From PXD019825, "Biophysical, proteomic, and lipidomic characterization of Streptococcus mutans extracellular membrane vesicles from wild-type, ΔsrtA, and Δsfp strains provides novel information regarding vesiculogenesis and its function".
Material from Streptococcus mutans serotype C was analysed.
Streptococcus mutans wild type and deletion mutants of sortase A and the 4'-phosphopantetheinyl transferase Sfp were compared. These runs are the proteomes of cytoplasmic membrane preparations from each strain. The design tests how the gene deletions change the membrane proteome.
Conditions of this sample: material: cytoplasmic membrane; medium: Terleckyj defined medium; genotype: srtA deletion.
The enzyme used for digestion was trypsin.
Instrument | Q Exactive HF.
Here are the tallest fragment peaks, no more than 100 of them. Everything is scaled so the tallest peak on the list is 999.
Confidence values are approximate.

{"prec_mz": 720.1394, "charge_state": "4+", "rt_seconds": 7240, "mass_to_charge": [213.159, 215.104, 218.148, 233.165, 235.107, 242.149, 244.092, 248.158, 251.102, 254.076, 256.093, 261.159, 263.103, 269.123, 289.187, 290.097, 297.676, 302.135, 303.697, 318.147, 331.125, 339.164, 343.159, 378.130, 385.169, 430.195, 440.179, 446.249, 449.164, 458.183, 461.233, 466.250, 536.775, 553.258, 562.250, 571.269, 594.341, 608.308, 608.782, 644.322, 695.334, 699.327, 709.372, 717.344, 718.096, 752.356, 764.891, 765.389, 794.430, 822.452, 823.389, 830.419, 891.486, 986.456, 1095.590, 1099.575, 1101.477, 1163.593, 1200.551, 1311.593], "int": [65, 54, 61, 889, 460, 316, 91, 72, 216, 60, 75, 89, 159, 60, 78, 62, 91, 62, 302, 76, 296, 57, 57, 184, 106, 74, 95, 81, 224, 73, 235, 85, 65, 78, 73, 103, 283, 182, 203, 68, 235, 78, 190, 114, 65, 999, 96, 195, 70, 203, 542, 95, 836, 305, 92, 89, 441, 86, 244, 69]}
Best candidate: FISDQVAGLEHLIHIDVVPGNSYLLK, probability 0.60
Precursor neutral mass: 2876.528 Da
Marked peaks:
ion	m/z
y7	794.430
y8	891.486
y8++	446.249
b2	261.159
a2	233.165
Probably co-isolated: SVDSSIQIQVDYAGSFGDAAK, 3+, precursor 720.01. Ions: y2 218.148, y3 289.187, b3 302.135, y5 461.233, y6 608.308, y7 695.334, b7 717.344, y8 752.356, y9 823.389, y10 986.456, y11 1101.477, y12 1200.551